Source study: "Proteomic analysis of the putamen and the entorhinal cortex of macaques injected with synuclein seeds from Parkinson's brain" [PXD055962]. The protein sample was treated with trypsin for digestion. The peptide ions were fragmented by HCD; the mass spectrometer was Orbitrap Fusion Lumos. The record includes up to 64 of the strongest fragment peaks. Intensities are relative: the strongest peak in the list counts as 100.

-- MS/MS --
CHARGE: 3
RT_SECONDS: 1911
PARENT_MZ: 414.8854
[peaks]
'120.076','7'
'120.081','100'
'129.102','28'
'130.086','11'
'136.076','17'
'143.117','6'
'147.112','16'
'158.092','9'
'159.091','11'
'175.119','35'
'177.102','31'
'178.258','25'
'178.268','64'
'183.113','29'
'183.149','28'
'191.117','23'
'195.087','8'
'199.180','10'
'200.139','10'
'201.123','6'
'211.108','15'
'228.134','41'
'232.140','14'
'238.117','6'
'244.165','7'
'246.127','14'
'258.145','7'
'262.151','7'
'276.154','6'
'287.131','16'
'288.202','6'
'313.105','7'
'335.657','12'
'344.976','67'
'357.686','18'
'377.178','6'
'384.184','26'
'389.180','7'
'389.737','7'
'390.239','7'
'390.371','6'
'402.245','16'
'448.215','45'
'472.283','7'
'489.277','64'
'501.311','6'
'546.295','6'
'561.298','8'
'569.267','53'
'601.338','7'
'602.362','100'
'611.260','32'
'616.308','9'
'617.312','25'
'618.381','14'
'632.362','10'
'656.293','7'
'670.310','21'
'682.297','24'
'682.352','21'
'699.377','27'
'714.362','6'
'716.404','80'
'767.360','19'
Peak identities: y1-NH3 at 158.092, y1 at 175.119, y2 at 232.140, y4 at 448.215, y5 at 561.298, b5 at 569.267, b6 at 682.352
Top candidate: ARPEDIISEGR (strong)
Formula: C51H87N17O19
Monoisotopic mass: 1241.6364 Da
Bond coverage: 5 of 10
Protein match: Sulfurtransferase (MPST, A0A096NJU6)
Neutral mass: 1241.634 Da
Order taken from the database: A1-D5, S8-E9